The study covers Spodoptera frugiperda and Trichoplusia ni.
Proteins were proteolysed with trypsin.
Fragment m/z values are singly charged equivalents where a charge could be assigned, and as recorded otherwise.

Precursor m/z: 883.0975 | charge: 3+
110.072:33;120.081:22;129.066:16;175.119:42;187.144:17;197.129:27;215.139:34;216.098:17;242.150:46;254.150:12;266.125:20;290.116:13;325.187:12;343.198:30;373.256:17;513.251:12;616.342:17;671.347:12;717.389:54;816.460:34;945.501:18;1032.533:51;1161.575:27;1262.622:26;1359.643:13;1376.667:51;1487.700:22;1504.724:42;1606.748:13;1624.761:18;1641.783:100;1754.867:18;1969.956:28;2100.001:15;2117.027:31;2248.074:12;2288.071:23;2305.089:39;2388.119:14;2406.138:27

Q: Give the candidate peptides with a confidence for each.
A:
1. GALTGMFSQIHQNTESEVTNEVVR | very strong, 99%

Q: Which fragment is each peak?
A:
110.072  imm. H
120.081  imm. F
129.066  b2
175.119  y1
187.144  internal LT-CO
197.129  internal LT-H2O
215.139  internal LT
216.098  internal SQ
242.150  b3
266.125  internal HQ
290.116  internal TGM
325.187  b4-H2O
343.198  b4
373.256  y3
513.251  b6-H2O
616.342  y5
717.389  y6
816.460  y7
945.501  y8
1032.533  y9
1161.575  y10
1262.622  y11
1359.643  y12-NH3
1376.667  y12
1487.700  y13-NH3
1504.724  y13
1624.761  y14-NH3
1641.783  y14
1754.867  y15
1969.956  y17
2100.001  y18-NH3
2117.027  y18
2248.074  y19
2288.071  y20-NH3
2305.089  y20
2388.119  y21-H2O
2406.138  y21

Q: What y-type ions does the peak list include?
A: y1, y3, y5, y6, y7, y8, y9, y10, y11, y12, y13, y14, y15, y17, y18, y19, y20 and y21.